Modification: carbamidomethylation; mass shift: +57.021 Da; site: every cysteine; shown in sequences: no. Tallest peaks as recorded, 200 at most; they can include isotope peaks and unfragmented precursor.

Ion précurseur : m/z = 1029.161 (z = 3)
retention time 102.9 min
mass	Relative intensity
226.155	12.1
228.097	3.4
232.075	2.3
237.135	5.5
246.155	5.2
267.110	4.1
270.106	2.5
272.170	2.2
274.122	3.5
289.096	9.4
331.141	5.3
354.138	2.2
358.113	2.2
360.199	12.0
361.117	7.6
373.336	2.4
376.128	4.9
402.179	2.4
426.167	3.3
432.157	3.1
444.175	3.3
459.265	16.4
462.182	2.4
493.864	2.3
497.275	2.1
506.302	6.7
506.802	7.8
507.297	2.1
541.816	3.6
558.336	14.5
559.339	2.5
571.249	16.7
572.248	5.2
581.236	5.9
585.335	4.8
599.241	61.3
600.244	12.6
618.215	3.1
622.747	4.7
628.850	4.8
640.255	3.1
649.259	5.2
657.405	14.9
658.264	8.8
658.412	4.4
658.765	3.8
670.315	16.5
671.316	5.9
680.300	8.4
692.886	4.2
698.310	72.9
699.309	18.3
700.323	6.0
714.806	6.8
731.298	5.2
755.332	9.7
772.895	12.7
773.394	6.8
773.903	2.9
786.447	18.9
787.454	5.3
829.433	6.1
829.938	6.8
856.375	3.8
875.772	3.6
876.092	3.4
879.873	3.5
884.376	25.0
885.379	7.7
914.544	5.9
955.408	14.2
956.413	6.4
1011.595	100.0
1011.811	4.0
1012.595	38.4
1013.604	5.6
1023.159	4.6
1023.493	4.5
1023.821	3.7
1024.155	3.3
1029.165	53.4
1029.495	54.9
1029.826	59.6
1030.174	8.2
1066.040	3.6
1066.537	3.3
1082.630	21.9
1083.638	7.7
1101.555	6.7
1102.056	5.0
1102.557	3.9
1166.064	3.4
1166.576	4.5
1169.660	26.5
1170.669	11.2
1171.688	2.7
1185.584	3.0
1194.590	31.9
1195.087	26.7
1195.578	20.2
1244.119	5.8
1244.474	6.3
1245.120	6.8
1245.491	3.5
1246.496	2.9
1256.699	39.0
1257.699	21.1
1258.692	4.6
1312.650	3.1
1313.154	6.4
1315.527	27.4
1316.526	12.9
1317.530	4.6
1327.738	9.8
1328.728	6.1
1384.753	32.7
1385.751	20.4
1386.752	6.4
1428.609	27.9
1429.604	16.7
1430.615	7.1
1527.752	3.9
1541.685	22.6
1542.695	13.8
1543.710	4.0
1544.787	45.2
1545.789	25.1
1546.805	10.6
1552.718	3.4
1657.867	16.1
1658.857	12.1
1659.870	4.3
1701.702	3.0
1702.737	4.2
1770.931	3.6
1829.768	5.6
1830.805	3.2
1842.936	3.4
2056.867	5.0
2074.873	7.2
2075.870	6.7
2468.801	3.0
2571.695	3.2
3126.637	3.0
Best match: ASSSEHVGEACEALLCGASSAPKEVVVNAR
Chance of being right: 99%
Other candidates: none
PTMs: only the fixed ones | Molecular formula: C126H209N39O47S2 | Protein match: Uncharacterized protein (LtaPh_1912651, A0A640KEC3) | Protein positions: 371-400 | Precursor neutral mass: 3084.461 Da
Annotation: [(246.155, "y2 +AR"), (360.199, "y3 +N"), (459.265, "y4 +V"), (558.336, "y5 +V"), (657.405, "y6 +V"), (786.447, "y7 +E"), (914.544, "y8 +K"), (1011.595, "y9 +P"), (506.302, "y9^2+"), (1082.630, "y10 +A"), (541.816, "y10^2+"), (1169.660, "y11 +S"), (585.335, "y11^2+"), (1256.699, "y12 +S"), (628.850, "y12^2+"), (1327.738, "y13 +A"), (1384.753, "y14 +G"), (692.886, "y14^2+"), (1544.787, "y15 +C"), (772.895, "y15^2+"), (1657.867, "y16 +L"), (829.433, "y16^2+"), (1770.931, "y17 +L"), (1066.040, "y20^2+ +CEA"), (1101.555, "y21^2+ +A"), (1166.064, "y22^2+ +E"), (1194.590, "y23^2+ +G"), (1244.119, "y24^2+ +V"), (1312.650, "y25^2+ +H"), (462.182, "b5"), (599.241, "b6 +H"), (698.310, "b7 +V"), (755.332, "b8 +G"), (884.376, "b9 +E"), (955.408, "b10 +A"), (1244.474, "b12 +CE"), (622.747, "b12^2+"), (1315.527, "b13 +A"), (658.264, "b13^2+"), (1428.609, "b14 +L"), (714.806, "b14^2+"), (1541.685, "b15 +L"), (1701.702, "b16 +C"), (879.873, "b17^2+ +G"), (1829.768, "b18 +A"), (2074.873, "b21 +SSA"), (1527.752, "y15-NH3"), (1185.584, "y23-H2O^2+"), (228.097, "b3-H2O"), (444.175, "b5-H2O"), (581.236, "b6-H2O"), (680.300, "b7-H2O"), (649.259, "b13-H2O^2+"), (2056.867, "b21-H2O"), (571.249, "a6"), (670.315, "a7"), (856.375, "a9"), (1023.159, "precursor-H2O^3+"), (1029.165, "precursor^3+"), (226.155, "int(PK)"), (232.075, "int(AC)"), (237.135, "int(HV)"), (267.110, "int(EH)"), (274.122, "int(LC)"), (289.096, "int(CGA)"), (331.141, "int(LCG)"), (354.138, "int(SEH)"), (361.117, "int(EAC)"), (376.128, "int(CGAS)"), (402.179, "int(LCGA)"), (432.157, "int(ACEA)"), (506.802, "y9^2+ isotope"), (559.339, "y5 isotope"), (572.248, "a6 isotope"), (600.244, "b6 isotope"), (658.412, "y6 isotope"), (658.765, "b13^2+ isotope"), (671.316, "a7 isotope"), (699.309, "b7 isotope"), (773.394, "y15^2+ isotope"), (787.454, "y7 isotope"), (829.938, "y16^2+ isotope"), (885.379, "b9 isotope"), (956.413, "b10 isotope"), (1012.595, "y9 isotope"), (1013.604, "y9 2nd isotope"), (1023.493, "precursor-H2O^3+ isotope"), (1023.821, "precursor-H2O^3+ 2nd isotope"), (1024.155, "precursor-H2O^3+ 3rd isotope"), (1029.495, "precursor^3+ isotope"), (1029.826, "precursor^3+ 2nd isotope"), (1066.537, "y20^2+ isotope"), (1083.638, "y10 isotope"), (1102.056, "y21^2+ isotope"), (1102.557, "y21^2+ 2nd isotope"), (1170.669, "y11 isotope"), (1195.087, "y23^2+ isotope"), (1257.699, "y12 isotope"), (1258.692, "y12 2nd isotope"), (1313.154, "y25^2+ isotope"), (1316.526, "b13 isotope"), (1317.530, "b13 2nd isotope"), (1385.751, "y14 isotope"), (1386.752, "y14 2nd isotope"), (1429.604, "b14 isotope"), (1430.615, "b14 2nd isotope"), (1542.695, "b15 isotope"), (1543.710, "b15 2nd isotope"), (1545.789, "y15 isotope"), (1546.805, "y15 2nd isotope"), (1658.857, "y16 isotope"), (1659.870, "y16 2nd isotope"), (2075.870, "b21 isotope")]

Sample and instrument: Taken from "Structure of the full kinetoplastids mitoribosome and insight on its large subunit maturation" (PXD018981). The study covers Leishmania tarentolae and Trypanosoma cruzi cruzi. Proteolysis was carried out with trypsin. Fragmentation was carried out by HCD, with Q Exactive as the instrument.